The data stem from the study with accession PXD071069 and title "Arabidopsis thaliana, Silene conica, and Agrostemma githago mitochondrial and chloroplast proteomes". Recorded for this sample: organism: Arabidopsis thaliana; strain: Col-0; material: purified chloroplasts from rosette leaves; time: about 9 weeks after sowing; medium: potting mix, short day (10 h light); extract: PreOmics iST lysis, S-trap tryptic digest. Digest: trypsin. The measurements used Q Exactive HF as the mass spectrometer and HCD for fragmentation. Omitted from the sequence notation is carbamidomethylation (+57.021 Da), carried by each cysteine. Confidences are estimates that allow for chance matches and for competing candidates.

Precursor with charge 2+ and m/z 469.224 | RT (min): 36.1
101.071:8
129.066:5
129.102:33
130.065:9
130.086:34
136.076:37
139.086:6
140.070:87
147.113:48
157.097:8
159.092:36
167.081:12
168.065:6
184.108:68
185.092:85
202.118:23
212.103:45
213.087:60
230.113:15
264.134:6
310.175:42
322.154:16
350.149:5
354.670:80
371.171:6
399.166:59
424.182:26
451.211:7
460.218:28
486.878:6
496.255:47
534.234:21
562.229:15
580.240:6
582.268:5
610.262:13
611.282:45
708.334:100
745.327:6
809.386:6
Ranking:
- QTPDWYK: 99%
PTMs: none | Calculated monoisotopic mass: 936.4341 Da | Cleavages seen: 6 of 6 | Order taken from the database: none
Annotation: y5 (708.334), y5^2+ (354.670), b2-NH3 (213.087), int. PDW (399.166), y1 (147.113), y3 (496.255), b2-H2O (212.103), y4 (611.282), y2 (310.175), Imm-Y (136.076), Imm-W (159.092), y1-NH3 (130.086), y1-H2O (129.102), precursor-H2O^2+ (460.218), b4-H2O (424.182), a2 (202.118), int. WY-CO (322.154), int. PDWY (562.229), b2 (230.113), b5-H2O (610.262), a1 (101.071), y6 (809.386), int. WY (350.149)